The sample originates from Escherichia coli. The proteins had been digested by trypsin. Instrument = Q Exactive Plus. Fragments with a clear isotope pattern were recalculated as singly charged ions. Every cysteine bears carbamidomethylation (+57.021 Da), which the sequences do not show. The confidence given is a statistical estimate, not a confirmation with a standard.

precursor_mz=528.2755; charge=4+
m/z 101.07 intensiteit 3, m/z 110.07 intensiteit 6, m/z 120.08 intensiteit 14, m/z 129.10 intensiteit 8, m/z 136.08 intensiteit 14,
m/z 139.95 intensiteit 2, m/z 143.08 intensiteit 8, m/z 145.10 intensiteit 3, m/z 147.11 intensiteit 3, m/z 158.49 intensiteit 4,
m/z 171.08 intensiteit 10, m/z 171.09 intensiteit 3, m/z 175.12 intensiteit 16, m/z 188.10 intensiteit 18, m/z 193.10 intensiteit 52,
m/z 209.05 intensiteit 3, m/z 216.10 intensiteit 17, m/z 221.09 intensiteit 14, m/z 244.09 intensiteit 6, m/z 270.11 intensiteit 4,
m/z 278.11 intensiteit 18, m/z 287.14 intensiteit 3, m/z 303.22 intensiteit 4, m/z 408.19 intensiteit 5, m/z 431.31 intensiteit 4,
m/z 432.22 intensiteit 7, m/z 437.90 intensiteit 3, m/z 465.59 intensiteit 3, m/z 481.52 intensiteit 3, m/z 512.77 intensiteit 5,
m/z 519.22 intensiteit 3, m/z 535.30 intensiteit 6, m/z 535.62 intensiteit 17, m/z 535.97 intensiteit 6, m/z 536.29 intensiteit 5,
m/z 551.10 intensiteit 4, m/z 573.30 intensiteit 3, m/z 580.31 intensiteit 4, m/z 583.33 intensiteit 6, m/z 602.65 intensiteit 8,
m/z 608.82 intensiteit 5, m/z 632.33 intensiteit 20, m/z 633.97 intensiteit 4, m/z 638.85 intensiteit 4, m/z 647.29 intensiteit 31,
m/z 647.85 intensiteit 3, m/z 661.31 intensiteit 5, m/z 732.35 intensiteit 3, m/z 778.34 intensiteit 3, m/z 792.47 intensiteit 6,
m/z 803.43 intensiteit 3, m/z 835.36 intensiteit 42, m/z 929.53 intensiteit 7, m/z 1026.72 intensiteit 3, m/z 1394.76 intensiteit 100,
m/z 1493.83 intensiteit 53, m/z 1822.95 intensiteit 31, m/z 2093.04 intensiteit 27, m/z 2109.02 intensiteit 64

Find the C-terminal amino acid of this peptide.
Arginine, R.

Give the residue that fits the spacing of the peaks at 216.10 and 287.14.
The gap is 71.04, which matches alanine (A), residue mass 71.04.

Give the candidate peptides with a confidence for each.
NTASDQVTQHVHFVDKKR - firm, 99%

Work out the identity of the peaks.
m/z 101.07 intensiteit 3 [Imm-Q], m/z 110.07 intensiteit 6 [Imm-H], m/z 120.08 intensiteit 14 [Imm-F], m/z 129.10 intensiteit 8 [none], m/z 136.08 intensiteit 14 [none],
m/z 139.95 intensiteit 2 [none], m/z 143.08 intensiteit 8 [none], m/z 145.10 intensiteit 3 [none], m/z 147.11 intensiteit 3 [none], m/z 158.49 intensiteit 4 [none],
m/z 171.08 intensiteit 10 [none], m/z 171.09 intensiteit 3 [none], m/z 175.12 intensiteit 16 [y_1], m/z 188.10 intensiteit 18 [a_2], m/z 193.10 intensiteit 52 [none],
m/z 209.05 intensiteit 3 [none], m/z 216.10 intensiteit 17 [b_2], m/z 221.09 intensiteit 14 [none], m/z 244.09 intensiteit 6 [none], m/z 270.11 intensiteit 4 [b_3-NH3],
m/z 278.11 intensiteit 18 [none], m/z 287.14 intensiteit 3 [b_3], m/z 303.22 intensiteit 4 [y_2], m/z 408.19 intensiteit 5 [none], m/z 431.31 intensiteit 4 [y_3],
m/z 432.22 intensiteit 7 [none], m/z 437.90 intensiteit 3 [none], m/z 465.59 intensiteit 3 [y_11+++], m/z 481.52 intensiteit 3 [none], m/z 512.77 intensiteit 5 [none],
m/z 519.22 intensiteit 3 [none], m/z 535.30 intensiteit 6 [none], m/z 535.62 intensiteit 17 [none], m/z 535.97 intensiteit 6 [none], m/z 536.29 intensiteit 5 [none],
m/z 551.10 intensiteit 4 [none], m/z 573.30 intensiteit 3 [none], m/z 580.31 intensiteit 4 [none], m/z 583.33 intensiteit 6 [y_9++], m/z 602.65 intensiteit 8 [none],
m/z 608.82 intensiteit 5 [none], m/z 632.33 intensiteit 20 [y_16+++], m/z 633.97 intensiteit 4 [none], m/z 638.85 intensiteit 4 [y_10-NH3++], m/z 647.29 intensiteit 31 [none],
m/z 647.85 intensiteit 3 [none], m/z 661.31 intensiteit 5 [none], m/z 732.35 intensiteit 3 [none], m/z 778.34 intensiteit 3 [none], m/z 792.47 intensiteit 6 [y_6],
m/z 803.43 intensiteit 3 [none], m/z 835.36 intensiteit 42 [none], m/z 929.53 intensiteit 7 [y_7], m/z 1026.72 intensiteit 3 [none], m/z 1394.76 intensiteit 100 [y_11],
m/z 1493.83 intensiteit 53 [y_12], m/z 1822.95 intensiteit 31 [none], m/z 2093.04 intensiteit 27 [none], m/z 2109.02 intensiteit 64 [none]